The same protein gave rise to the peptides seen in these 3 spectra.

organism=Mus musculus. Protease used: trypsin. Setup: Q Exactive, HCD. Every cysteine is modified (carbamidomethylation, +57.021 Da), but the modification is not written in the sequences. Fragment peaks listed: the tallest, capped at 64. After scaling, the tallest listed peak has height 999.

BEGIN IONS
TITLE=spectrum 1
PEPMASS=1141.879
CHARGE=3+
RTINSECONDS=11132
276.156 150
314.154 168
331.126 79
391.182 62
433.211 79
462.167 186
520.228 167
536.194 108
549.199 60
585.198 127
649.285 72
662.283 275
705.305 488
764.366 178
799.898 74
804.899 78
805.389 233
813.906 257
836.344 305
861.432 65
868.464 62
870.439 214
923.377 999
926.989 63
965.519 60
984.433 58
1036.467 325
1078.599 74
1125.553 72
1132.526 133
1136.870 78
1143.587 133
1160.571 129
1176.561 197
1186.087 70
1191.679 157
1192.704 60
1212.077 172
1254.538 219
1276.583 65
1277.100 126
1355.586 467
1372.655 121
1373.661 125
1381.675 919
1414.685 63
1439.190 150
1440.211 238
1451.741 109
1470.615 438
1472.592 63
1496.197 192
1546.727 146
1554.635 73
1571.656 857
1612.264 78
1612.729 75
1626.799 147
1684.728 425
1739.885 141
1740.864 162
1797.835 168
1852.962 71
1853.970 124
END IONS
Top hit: LSMTNDPLEAARGGNVLITDTW[+31.9898]ISMGQEDEK
Reliability: high, 90%
Close rivals: none found
Assignments:
276.156	y2
314.154	b3-H2O
331.126	internal TND
391.182	y3
433.211	b4
462.167	internal MTND
520.228	y4
662.283	b6
705.305	y6
764.366	b15²⁺
804.899	b16-H2O²⁺
805.389	b16-NH3²⁺
813.906	b16²⁺
836.344	y7
861.432	b17-H2O²⁺
870.439	b17²⁺
923.377	y8
926.989	b18²⁺
984.433	b9-NH3
1036.467	y9
1132.526	y20-NH3²⁺
1176.561	y21²⁺
1186.087	b22-NH3²⁺
1212.077	y22²⁺
1254.538	y10
1276.583	y23²⁺
1355.586	y11
1372.655	y25-H2O²⁺
1381.675	y25²⁺
1439.190	y26²⁺
1470.615	y12
1496.197	y27²⁺
1546.727	y28²⁺
1554.635	y13-NH3
1571.656	y13
1612.264	y29²⁺
1626.799	b16
1684.728	y14
1739.885	b17
1797.835	y15
1852.962	b18
1853.970	b18+i

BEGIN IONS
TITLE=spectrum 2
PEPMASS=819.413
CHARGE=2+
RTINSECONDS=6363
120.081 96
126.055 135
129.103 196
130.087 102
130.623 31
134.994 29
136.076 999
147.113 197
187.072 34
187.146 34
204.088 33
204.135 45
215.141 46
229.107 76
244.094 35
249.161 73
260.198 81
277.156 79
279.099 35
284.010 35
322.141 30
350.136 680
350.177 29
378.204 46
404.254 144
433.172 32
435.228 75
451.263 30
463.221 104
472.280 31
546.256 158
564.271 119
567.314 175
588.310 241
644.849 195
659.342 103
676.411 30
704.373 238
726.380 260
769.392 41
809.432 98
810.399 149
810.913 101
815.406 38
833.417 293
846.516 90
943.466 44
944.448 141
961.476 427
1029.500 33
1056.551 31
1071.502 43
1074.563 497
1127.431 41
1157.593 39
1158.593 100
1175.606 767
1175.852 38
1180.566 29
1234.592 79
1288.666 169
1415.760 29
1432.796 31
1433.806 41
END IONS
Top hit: ADYLTLQEHYGSLK
Reliability: very high, 99%
Close rivals: none found
Assignments:
129.103	y1-H2O
130.087	y1-NH3
136.076	imm. Y
147.113	y1
187.072	b2
187.146	internal LT-CO
215.141	internal LT
249.161	internal YL-CO
260.198	y2
277.156	internal YL
279.099	internal DY
322.141	a3
350.136	b3
378.204	internal YLT
404.254	y4
435.228	a4
463.221	b4
546.256	b5-H2O
564.271	b5
567.314	y5
588.310	y10²⁺
644.849	y11²⁺
659.342	b6-H2O
704.373	y6
726.380	y12²⁺
810.399	prec-H2O²⁺
815.406	y7-H2O
833.417	y7
943.466	y8-H2O
944.448	y8-NH3
961.476	y8
1056.551	y9-H2O
1071.502	b9
1074.563	y9
1157.593	y10-H2O
1158.593	y10-NH3
1175.606	y10
1234.592	b10

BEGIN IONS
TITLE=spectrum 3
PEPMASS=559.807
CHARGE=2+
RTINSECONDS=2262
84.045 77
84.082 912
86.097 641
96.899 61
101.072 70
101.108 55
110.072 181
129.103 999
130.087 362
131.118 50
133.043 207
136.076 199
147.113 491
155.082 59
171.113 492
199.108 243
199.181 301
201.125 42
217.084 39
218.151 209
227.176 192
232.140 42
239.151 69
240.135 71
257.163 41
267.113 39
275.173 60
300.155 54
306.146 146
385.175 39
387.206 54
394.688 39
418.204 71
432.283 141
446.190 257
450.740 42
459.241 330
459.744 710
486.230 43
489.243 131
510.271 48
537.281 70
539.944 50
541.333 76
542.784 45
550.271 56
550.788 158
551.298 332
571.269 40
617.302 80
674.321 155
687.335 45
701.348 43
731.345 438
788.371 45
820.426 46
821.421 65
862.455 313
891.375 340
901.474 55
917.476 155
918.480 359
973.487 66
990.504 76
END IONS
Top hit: KQSDLDTLAK
Reliability: very high, 99%
Close rivals: none found
Assignments:
84.045	imm. Q-NH3
84.082	imm. K-NH3
86.097	imm. L/I
101.072	imm. Q
101.108	a1
129.103	y1-H2O
130.087	y1-NH3
147.113	y1
201.125	y2-NH3
218.151	y2
239.151	b2-H2O
240.135	b2-NH3
257.163	b2
394.688	b7²⁺
432.283	y4
551.298	prec-NH3²⁺
687.335	b6
788.371	b7
862.455	y8
901.474	b8
973.487	y9-NH3
990.504	y9

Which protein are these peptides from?
Ornithine transcarbamylase, mitochondrial (Otc, P11725).

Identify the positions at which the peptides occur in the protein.
KQSDLDTLAK (144-153), ADYLTLQEHYGSLK (174-187), LSMTNDPLEAARGGNVLITDTWISMGQEDEK (244-274).

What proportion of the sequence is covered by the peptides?
Of the 354 residues in the protein, the peptides cover 55, or 16%.